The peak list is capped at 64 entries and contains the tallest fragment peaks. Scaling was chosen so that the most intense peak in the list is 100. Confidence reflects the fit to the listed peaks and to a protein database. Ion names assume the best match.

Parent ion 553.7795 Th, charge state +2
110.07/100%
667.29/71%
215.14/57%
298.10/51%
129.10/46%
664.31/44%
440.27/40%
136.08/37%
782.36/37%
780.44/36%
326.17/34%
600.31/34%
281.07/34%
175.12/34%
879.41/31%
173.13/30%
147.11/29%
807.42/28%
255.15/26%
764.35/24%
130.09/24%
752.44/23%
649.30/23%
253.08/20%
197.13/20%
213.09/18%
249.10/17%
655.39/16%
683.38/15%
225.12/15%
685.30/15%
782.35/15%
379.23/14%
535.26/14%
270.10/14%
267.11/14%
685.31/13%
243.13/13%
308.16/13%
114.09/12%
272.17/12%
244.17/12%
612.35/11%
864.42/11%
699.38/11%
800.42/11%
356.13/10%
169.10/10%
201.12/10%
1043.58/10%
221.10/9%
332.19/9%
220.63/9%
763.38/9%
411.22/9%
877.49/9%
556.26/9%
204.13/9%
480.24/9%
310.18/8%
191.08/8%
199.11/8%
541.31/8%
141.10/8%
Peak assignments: 147.11 = y1 +K, 204.13 = y2 +G, 332.19 = y3 +Q, 664.31 = y6 +GQM[+15.9949], 763.38 = y7 +V, 864.42 = y8 +T, 243.13 = b2 +EL, 129.10 = y1-H2O, 130.09 = y1-NH3, 600.31 = y6-CH4SO, 699.38 = y7-CH4SO, 800.42 = y8-CH4SO, 225.12 = b2-H2O, 326.17 = b3-H2O, 215.14 = a2
Top hit: ELTVGQM[+15.9949]QGK
Estimated probability: 99%
Alternatives: none found
PTMs: oxidation on M7
Molecular formula: C45H79N13O17S
Precursor error: +0.6 ppm
Matched intensity: 26%
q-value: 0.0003
Organism: Spodoptera frugiperda
Measured neutral mass: 1105.544 Da

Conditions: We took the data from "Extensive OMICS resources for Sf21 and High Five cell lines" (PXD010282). The study's record names Spodoptera frugiperda and Trichoplusia ni. The proteins underwent trypsin digestion. Multiply charged fragments may be listed at their singly charged m/z, since the data were charge-deconvoluted.